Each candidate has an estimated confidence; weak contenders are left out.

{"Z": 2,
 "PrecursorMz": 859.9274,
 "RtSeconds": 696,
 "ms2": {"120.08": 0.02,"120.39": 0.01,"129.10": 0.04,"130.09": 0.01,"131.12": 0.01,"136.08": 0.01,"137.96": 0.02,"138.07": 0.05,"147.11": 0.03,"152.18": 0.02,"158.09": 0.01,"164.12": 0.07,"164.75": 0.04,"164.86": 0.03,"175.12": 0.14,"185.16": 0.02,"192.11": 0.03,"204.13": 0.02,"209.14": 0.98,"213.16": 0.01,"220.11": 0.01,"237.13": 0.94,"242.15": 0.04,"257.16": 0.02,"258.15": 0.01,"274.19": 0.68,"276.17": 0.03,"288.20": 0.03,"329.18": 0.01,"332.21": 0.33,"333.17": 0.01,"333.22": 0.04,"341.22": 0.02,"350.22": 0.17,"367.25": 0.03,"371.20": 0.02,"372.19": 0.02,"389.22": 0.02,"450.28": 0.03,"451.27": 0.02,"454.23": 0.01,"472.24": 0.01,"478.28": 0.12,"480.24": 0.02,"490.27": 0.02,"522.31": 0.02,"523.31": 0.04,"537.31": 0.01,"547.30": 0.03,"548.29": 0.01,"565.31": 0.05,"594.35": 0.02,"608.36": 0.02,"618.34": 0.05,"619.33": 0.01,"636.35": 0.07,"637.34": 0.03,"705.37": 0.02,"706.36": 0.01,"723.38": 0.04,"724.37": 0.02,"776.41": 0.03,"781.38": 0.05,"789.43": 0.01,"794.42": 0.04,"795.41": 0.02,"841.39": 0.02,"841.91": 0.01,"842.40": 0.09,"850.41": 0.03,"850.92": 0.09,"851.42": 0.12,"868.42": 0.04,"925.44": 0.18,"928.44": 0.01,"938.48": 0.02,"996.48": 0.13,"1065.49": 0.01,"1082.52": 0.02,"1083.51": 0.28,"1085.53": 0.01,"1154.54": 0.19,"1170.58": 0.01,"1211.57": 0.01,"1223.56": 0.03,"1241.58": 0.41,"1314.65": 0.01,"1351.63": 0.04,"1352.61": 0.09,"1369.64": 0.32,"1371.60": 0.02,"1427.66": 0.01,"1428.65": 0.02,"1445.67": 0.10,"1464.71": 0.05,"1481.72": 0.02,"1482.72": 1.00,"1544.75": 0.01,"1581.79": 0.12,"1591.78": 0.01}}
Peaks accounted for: [(120.08, "F immonium"), (158.09, "y(1)-NH3"), (175.12, "y(1)"), (185.16, "int. VL-CO"), (209.14, "a(2)"), (213.16, "int. VL"), (237.13, "b(2)"), (242.15, "int. LQ"), (257.16, "y(2)-NH3"), (274.19, "y(2)"), (329.18, "int. LQS"), (332.21, "b(3)-H2O"), (341.22, "int. VLQ"), (350.22, "b(3)"), (372.19, "y(3)-NH3"), (389.22, "y(3)"), (450.28, "a(4)"), (478.28, "b(4)"), (490.27, "y(4)"), (547.30, "b(5)-H2O"), (565.31, "b(5)"), (618.34, "b(6)-H2O"), (636.35, "b(6)"), (637.34, "y(5)"), (705.37, "b(7)-H2O"), (723.38, "b(7)"), (724.37, "y(6)"), (776.41, "b(8)-H2O"), (781.38, "y(7)"), (794.42, "b(8)"), (850.92, "p-H2O++"), (851.42, "p-H2O++ iso1"), (868.42, "y(8)"), (925.44, "y(9)"), (938.48, "b(10)"), (996.48, "y(10)"), (1065.49, "b(12)-NH3"), (1082.52, "b(12)"), (1083.51, "y(11)"), (1154.54, "y(12)"), (1223.56, "y(13)-H2O"), (1241.58, "y(13)"), (1351.63, "y(14)-H2O"), (1352.61, "y(14)-NH3"), (1369.64, "y(14)"), (1427.66, "b(15)-H2O"), (1428.65, "b(15)-NH3"), (1445.67, "b(15)"), (1464.71, "y(15)-H2O"), (1482.72, "y(15)"), (1544.75, "b(16)"), (1581.79, "y(16)")]
Ranked matches:
* HVLQSASAGSGSFTDVR	99%
Modifications: none | Molecular formula: C72H115N23O26 | Mass error: +1.1 ppm | Intensity explained: 87% | Cleavages seen: 16 of 16 | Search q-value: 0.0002 | Neutral mass: 1717.840 Da | Order not shown by the fragments: none

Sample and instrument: Sample details: strain: H9c2. Digest: trypsin. Spectra were acquired by HCD fragmentation.